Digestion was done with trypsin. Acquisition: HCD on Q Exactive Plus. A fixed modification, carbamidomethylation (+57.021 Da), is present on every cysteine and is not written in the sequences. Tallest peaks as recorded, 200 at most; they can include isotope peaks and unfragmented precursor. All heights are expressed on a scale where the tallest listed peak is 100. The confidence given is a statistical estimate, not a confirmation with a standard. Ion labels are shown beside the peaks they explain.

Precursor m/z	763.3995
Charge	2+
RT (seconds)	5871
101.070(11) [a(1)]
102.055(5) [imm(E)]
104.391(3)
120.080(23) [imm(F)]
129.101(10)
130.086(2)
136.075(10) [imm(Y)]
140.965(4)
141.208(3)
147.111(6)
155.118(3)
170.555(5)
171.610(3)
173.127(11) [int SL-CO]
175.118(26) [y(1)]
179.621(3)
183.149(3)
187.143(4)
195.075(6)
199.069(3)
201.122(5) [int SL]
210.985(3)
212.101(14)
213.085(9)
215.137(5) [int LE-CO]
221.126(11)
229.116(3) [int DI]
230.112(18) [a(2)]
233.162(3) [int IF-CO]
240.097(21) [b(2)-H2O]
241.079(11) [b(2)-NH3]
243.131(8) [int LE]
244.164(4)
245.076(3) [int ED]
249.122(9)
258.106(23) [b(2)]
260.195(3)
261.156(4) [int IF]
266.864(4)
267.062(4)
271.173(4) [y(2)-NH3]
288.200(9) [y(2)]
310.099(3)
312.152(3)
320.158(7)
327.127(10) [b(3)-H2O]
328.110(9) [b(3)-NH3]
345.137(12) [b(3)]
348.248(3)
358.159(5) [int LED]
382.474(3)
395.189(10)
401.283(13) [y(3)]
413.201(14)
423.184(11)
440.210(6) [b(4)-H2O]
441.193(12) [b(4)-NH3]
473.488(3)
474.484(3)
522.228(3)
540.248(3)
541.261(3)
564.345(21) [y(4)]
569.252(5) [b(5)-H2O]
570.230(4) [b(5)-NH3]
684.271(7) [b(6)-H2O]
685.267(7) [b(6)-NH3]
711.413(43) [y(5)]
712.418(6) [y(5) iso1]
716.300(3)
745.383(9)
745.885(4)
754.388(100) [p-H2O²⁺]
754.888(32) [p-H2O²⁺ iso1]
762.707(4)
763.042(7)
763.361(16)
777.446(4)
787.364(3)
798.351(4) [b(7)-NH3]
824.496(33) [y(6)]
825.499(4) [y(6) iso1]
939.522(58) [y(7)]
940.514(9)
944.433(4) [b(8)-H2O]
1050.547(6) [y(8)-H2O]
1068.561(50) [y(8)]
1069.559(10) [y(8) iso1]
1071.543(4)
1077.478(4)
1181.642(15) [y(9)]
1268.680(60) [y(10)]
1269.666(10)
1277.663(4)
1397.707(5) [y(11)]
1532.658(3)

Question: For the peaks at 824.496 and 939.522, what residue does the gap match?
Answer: Spacing 115.026 -> aspartate (D), residue mass 115.027.

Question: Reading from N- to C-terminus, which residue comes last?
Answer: Arginine, i.e. R.

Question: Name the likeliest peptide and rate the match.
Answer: QESLEDIFYLLR
Confidence in the match: confident, 99%
Next best: n/a

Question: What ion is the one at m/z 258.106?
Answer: What appears at m/z 258.106 is b(2), namely the first 2 residues (QE), charge 1+.